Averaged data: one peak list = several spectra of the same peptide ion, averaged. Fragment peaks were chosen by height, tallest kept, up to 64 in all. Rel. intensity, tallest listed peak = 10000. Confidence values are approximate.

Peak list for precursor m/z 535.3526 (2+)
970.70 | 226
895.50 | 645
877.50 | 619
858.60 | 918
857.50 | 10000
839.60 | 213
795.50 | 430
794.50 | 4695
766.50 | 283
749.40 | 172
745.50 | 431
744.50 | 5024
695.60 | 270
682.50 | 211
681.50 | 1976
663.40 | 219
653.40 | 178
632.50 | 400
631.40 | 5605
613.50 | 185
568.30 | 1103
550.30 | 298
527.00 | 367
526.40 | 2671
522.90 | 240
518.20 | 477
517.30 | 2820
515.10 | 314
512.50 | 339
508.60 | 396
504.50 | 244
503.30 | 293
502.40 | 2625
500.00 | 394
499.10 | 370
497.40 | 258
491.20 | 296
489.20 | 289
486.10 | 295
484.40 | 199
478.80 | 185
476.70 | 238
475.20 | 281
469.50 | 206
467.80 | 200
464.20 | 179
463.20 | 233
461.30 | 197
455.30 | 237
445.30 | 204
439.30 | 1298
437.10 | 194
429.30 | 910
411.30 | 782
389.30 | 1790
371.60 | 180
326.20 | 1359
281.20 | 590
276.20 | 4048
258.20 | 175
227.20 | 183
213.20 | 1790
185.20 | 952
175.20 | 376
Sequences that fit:
#1 VLLLEILTR - high
Molecular formula: C50H92N12O13
Calculated mass: 1068.6907 Da
Protein match: U3 small nucleolar RNA-associated protein 10 (utp10, O60179)
Residues the ladder does not order: none
Ions assigned:
970.70 | 226 y(8)
895.50 | 645 b(8)
877.50 | 619 b(8)-H2O
858.60 | 918 y(7)+i
857.50 | 10000 y(7)
839.60 | 213 y(7)-H2O
795.50 | 430 b(7)+i
794.50 | 4695 b(7)
766.50 | 283 unassigned
749.40 | 172 unassigned
745.50 | 431 y(6)+i
744.50 | 5024 y(6)
695.60 | 270 unassigned
682.50 | 211 b(6)+i
681.50 | 1976 b(6)
663.40 | 219 b(6)-H2O
653.40 | 178 unassigned
632.50 | 400 y(5)+i
631.40 | 5605 y(5)
613.50 | 185 unassigned
568.30 | 1103 b(5)
550.30 | 298 b(5)-H2O
527.00 | 367 unassigned
526.40 | 2671 p-H2O^2
522.90 | 240 unassigned
518.20 | 477 unassigned
517.30 | 2820 unassigned
515.10 | 314 unassigned
512.50 | 339 unassigned
508.60 | 396 unassigned
504.50 | 244 unassigned
503.30 | 293 y(4)+i
502.40 | 2625 y(4)
500.00 | 394 unassigned
499.10 | 370 unassigned
497.40 | 258 unassigned
491.20 | 296 unassigned
489.20 | 289 unassigned
486.10 | 295 unassigned
484.40 | 199 unassigned
478.80 | 185 unassigned
476.70 | 238 unassigned
475.20 | 281 unassigned
469.50 | 206 unassigned
467.80 | 200 unassigned
464.20 | 179 unassigned
463.20 | 233 unassigned
461.30 | 197 unassigned
455.30 | 237 unassigned
445.30 | 204 unassigned
439.30 | 1298 b(4)
437.10 | 194 unassigned
429.30 | 910 y(7)^2
411.30 | 782 unassigned
389.30 | 1790 y(3)
371.60 | 180 unassigned
326.20 | 1359 b(3)
281.20 | 590 unassigned
276.20 | 4048 y(2)
258.20 | 175 y(2)-H2O
227.20 | 183 unassigned
213.20 | 1790 b(2)
185.20 | 952 a(2)
175.20 | 376 y(1)

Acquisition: Derived from Schizosaccharomyces pombe. Fragmentation technique: CID. Fragment masses are of low resolution, good to about 0.5 m/z.